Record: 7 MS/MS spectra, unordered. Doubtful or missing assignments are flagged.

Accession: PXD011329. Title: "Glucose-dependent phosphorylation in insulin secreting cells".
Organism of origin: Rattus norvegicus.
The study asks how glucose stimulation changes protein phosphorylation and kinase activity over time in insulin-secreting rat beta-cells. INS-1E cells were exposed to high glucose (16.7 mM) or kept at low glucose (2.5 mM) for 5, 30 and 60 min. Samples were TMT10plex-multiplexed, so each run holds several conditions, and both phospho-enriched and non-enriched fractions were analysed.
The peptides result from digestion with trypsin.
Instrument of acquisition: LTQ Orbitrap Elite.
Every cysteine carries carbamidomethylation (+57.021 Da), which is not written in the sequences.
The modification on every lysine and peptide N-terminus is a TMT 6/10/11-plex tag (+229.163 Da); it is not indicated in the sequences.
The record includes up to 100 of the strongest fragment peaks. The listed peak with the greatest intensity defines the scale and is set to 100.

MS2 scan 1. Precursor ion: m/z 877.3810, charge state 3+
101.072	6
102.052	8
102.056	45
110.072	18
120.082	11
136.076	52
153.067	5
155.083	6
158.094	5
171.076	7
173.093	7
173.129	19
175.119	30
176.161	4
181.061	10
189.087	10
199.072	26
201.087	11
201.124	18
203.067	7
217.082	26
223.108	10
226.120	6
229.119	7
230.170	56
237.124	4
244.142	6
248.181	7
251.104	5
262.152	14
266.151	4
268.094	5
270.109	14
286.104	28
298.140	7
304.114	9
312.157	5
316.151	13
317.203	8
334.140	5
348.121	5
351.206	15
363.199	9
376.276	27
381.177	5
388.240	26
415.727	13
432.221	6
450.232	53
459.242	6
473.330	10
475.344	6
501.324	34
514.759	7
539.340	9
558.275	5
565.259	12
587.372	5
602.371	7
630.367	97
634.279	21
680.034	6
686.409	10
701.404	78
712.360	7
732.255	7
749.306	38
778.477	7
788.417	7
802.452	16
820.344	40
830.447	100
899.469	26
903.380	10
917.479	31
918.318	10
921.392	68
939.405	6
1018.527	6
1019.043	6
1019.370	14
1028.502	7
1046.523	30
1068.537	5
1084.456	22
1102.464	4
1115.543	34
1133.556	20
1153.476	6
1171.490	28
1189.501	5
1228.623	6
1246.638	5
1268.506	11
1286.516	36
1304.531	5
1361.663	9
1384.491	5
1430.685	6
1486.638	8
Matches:
1. SALEAESESLDSYTADS[Phospho]DSTSR (0.99)
Marked peaks: 102.056: imm(E); 136.076: imm(Y); 155.083: int TA-H2O; 158.094: y1-NH3; 171.076: int ST-H2O; 173.093: int TA; 173.129: int SL-CO; 175.119: y1; 189.087: int ST; 199.072: int ES-H2O; 201.087: int EA; 201.124: int SL; 203.067: int DS; 217.082: int ES; 223.108: int SY-CO; 229.119: int LD; 230.170: tag ion; 244.142: y2-H2O; 251.104: int SY; 262.152: y2; 286.104: int SES-H2O; 298.140: int SLD-H2O; 304.114: int SES; 316.151: int SLD; 317.203: b1; 363.199: y3; 388.240: b2; 432.221: y4-H2O; 450.232: y4; 473.330: a3; 501.324: b3; 565.259: y5; 602.371: a4; 630.367: b4; 634.279: y6-H3PO4; 701.404: b5; 732.255: y6; 749.306: y7-H3PO4; 802.452: a6; 820.344: y8-H3PO4; 830.447: b6; 899.469: b7-H2O; 917.479: b7; 918.318: y8; 921.392: y9-H3PO4; 1018.527: a8; 1019.370: y9; 1028.502: b8-H2O; 1046.523: b8; 1084.456: y10-H3PO4; 1115.543: b9-H2O; 1133.556: b9; 1171.490: y11-H3PO4; 1228.623: b10-H2O; 1246.638: b10; 1286.516: y12-H3PO4; 1361.663: b11; 1384.491: y12; 1430.685: b12-H2O; 1486.638: y14-H3PO4

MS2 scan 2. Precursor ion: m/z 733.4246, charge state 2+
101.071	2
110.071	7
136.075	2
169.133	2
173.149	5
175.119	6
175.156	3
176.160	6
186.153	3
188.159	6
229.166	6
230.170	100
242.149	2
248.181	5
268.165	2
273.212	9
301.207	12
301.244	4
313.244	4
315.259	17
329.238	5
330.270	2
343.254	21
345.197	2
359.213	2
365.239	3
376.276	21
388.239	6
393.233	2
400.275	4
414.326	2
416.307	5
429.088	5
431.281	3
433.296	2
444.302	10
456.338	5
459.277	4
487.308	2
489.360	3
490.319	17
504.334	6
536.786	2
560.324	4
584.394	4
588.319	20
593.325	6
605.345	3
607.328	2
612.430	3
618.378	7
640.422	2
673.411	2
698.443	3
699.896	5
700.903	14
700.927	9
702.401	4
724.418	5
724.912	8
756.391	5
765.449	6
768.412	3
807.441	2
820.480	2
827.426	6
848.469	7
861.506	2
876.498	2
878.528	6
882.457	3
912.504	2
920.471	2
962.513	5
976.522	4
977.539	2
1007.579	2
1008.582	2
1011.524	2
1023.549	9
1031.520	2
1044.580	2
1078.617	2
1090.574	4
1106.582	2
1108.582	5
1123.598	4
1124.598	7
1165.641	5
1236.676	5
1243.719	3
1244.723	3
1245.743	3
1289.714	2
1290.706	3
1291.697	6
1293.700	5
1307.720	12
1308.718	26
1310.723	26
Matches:
1. ASAELFNQK (0.99)
Marked peaks: 101.071: imm(Q); 230.170: tag ion; 273.212: a1; 301.207: b1; 376.276: y1; 388.239: b2; 431.281: a3; 459.277: b3; 487.308: y2-NH3; 504.334: y2; 560.324: a4; 588.319: b4; 618.378: y3; 724.418: prec-H2O^2+; 724.912: prec-NH3^2+; 765.449: y4; 820.480: a6; 848.469: b6; 861.506: y5-NH3; 878.528: y5; 962.513: b7; 1007.579: y6; 1008.582: y6 iso1; 1078.617: y7; 1090.574: b8; 1165.641: y8

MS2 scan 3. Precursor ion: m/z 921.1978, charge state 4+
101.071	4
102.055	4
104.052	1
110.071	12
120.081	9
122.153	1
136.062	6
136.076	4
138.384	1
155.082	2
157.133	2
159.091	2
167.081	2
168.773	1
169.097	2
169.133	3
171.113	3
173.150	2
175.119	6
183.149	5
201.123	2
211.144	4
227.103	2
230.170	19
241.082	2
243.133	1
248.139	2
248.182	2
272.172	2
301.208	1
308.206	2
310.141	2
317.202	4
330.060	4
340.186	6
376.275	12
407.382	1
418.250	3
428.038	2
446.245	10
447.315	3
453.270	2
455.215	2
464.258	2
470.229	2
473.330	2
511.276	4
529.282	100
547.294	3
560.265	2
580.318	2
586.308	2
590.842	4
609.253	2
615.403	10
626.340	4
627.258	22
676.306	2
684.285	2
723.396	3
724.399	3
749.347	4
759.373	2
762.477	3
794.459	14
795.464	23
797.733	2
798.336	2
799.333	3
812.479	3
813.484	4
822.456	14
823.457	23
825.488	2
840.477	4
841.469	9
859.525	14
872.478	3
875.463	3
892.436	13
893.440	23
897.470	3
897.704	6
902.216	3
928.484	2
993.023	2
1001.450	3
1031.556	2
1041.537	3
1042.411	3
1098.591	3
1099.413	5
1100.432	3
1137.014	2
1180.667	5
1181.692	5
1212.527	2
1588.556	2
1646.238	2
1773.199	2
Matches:
1. AS[Phospho]TDNEDGLQFPLELCSDSLPSHPFPAAK (0.65)
2. AST[Phospho]DNEDGLQFPLELCSDSLPSHPFPAAK (0.25)
The fragments leave the site open.
Marked peaks (first sequence): 101.071: imm(Q); 102.055: imm(E); 110.071: imm(H); 120.081: imm(F); 230.170: tag ion; 301.208: b1; 308.206: y4^2+; 376.275: y1; 447.315: y2; 586.308: b4-H3PO4; 590.842: y9^2+; 615.403: y4; 684.285: b4; 762.477: y5; 798.336: b5; 859.525: y6; 928.484: y15^2+; 993.023: y16^2+; 1001.450: b8-H3PO4; 1042.411: b7; 1099.413: b8; 1180.667: y9

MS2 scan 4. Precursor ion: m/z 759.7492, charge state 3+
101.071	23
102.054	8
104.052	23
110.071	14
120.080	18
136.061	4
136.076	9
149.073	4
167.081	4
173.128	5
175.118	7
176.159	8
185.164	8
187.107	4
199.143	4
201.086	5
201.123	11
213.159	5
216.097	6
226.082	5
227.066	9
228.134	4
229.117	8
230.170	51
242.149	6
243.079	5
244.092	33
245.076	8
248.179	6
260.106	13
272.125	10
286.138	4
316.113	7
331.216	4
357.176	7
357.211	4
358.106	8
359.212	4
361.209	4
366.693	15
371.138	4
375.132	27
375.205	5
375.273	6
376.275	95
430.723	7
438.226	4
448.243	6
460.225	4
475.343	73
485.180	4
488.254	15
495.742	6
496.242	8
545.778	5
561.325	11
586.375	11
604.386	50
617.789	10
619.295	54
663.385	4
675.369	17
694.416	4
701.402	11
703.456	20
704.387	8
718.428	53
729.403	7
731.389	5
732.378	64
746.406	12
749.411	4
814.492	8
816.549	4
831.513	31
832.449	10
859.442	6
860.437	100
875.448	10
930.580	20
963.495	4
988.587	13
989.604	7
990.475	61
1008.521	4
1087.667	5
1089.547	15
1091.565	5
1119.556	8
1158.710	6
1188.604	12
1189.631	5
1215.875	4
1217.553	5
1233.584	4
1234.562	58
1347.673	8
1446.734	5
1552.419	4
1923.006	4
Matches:
1. EEMLQMQDIVLNEVK (0.99)
Marked peaks: 101.071: imm(Q); 102.054: imm(E); 104.052: imm(M); 185.164: int IV-CO; 201.123: int DI-CO; 213.159: int IV; 216.097: int QD-CO; 228.134: int LN; 229.117: int DI; 230.170: tag ion; 242.149: int LQ; 244.092: int QD; 260.106: int QM; 331.216: a1; 357.176: int QDI; 359.212: b1; 375.132: int MQD; 376.275: y1; 475.343: y2; 488.254: b2; 586.375: y3-H2O; 604.386: y3; 619.295: b3; 701.402: y4-NH3; 704.387: a4; 718.428: y4; 732.378: b4; 814.492: y5-NH3; 831.513: y5; 860.437: b5; 930.580: y6; 1234.562: b8

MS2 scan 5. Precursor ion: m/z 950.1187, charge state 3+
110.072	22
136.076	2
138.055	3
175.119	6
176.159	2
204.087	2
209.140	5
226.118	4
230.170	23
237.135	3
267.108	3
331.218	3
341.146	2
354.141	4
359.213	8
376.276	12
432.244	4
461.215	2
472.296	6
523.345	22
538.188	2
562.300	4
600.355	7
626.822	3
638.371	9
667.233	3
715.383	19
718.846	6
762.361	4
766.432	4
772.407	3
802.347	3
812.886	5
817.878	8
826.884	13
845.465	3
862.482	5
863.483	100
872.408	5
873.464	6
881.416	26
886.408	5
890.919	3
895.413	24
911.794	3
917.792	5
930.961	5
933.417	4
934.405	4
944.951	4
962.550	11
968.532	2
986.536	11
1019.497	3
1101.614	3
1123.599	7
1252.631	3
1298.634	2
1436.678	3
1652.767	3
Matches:
1. EIQNGTLHESDS[Phospho]EHVPQDFK (0.45)
2. EIQNGTLHES[Phospho]DSEHVPQDFK (0.30)
3. EIQNGT[Phospho]LHESDSEHVPQDFK (0.10)
The fragments leave the site open.
Marked peaks (first sequence): 110.072: imm(H); 209.140: int HV-CO; 226.118: int PQ; 230.170: tag ion; 237.135: int HV; 267.108: int HE; 331.218: a1; 341.146: int PQD; 354.141: int HES; 359.213: b1; 376.276: y1; 432.244: y5^2+; 472.296: b2; 523.345: y2; 600.355: b3; 638.371: y3; 718.846: b11-NH3^2+; 766.432: y4; 802.347: b12-NH3^2+; 845.465: y5-H2O; 863.483: y5; 962.550: y6; 968.532: b7-NH3; 1436.678: b11-NH3

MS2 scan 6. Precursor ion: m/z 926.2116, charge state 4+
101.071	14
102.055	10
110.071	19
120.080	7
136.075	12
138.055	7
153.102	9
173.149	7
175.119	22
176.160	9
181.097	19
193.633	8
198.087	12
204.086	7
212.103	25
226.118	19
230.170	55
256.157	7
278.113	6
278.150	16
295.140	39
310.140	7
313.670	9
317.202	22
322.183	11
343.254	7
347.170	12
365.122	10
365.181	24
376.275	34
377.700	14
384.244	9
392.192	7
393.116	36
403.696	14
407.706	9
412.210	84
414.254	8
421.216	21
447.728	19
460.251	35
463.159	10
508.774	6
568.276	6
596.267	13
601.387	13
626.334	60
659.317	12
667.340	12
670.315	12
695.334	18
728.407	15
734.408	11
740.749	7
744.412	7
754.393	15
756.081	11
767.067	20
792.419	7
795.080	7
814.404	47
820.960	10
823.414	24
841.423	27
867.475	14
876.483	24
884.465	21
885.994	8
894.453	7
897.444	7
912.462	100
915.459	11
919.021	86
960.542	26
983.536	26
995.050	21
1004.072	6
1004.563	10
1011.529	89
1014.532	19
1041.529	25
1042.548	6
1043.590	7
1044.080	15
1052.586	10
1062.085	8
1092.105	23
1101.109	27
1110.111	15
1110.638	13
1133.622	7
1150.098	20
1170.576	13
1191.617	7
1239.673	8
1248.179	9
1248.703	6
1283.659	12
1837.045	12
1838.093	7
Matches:
1. SPPDQSAVPNT[Phospho]PPST[Phospho]PVKLEGGLPQEPTSR (0.90)
2. SPPDQSAVPNT[Phospho]PPS[Phospho]TPVKLEGGLPQEPTSR (0.10)
The fragments leave the site open.
Marked peaks (first sequence): 101.071: imm(Q); 102.055: imm(E); 175.119: y1; 212.103: int PN; 226.118: int PQ; 230.170: tag ion; 310.140: int PPD; 317.202: b1; 393.116: int PNT[Phospho]; 407.706: y7^2+; 414.254: b2; 460.251: y4; 463.159: int T[Phospho]PPS; 596.267: int PPDQSA; 626.334: b4; 754.393: b5; 767.067: y19^3+; 814.404: y7; 820.960: y13^2+; 823.414: b6-H2O; 841.423: b6; 884.465: a7; 894.453: b7-H2O; 912.462: b7; 919.021: y15^2+; 960.542: y16-H3PO4^2+; 983.536: a8; 1011.529: b8; 1041.529: y10; 1052.586: y18-H3PO4^2+; 1101.109: y19-H3PO4^2+; 1150.098: y19^2+; 1170.576: y11; 1191.617: y20-H3PO4^2+; 1283.659: y12; 1837.045: y15

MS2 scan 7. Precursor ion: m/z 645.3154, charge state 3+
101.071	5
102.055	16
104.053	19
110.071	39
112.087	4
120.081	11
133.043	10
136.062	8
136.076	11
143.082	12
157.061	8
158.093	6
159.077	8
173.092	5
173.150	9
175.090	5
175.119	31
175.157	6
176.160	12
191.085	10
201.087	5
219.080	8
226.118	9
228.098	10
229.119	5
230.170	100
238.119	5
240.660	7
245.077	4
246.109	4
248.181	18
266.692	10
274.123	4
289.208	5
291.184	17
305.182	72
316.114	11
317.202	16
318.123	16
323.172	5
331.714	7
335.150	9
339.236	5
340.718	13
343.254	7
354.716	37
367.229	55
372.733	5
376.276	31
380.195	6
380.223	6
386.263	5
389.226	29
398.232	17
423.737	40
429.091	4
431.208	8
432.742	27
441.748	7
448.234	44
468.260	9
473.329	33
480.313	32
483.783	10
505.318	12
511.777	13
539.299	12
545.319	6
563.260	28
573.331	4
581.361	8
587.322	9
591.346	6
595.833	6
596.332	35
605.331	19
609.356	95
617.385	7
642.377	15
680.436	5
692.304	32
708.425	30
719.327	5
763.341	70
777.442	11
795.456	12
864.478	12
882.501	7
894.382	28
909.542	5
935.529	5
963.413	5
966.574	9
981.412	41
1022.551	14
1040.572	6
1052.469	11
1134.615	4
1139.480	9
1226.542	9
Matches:
1. HLEVSSASMAEDLCR (0.99)
Marked peaks: 102.055: imm(E); 104.053: imm(M); 110.071: imm(H); 112.087: imm(R-NH3); 133.043: imm(C(cam)); 158.093: y1-NH3; 159.077: int SA; 173.092: int AE-CO; 175.119: y1; 191.085: int SM-CO; 201.087: int AE; 219.080: int SM; 228.098: int SSA-H2O; 229.119: int EV; 230.170: tag ion; 240.660: b2^2+; 245.077: int ED; 246.109: int SSA; 274.123: int LC; 305.182: b3^2+; 316.114: int AED; 318.123: y2-NH3; 335.150: y2; 339.236: a1; 354.716: b4^2+; 367.229: b1; 389.226: b5-H2O^2+; 398.232: b5^2+; 431.208: y3-NH3; 432.742: b6-H2O^2+; 441.748: b6^2+; 448.234: y3; 468.260: b7-H2O^2+; 480.313: b2; 511.777: b8-H2O^2+; 563.260: y4; 581.361: a3; 591.346: b3-H2O; 609.356: b3; 692.304: y5; 708.425: b4; 763.341: y6; 777.442: b5-H2O; 795.456: b5; 864.478: b6-H2O; 894.382: y7; 981.412: y8; 1022.551: b8-H2O; 1139.480: y10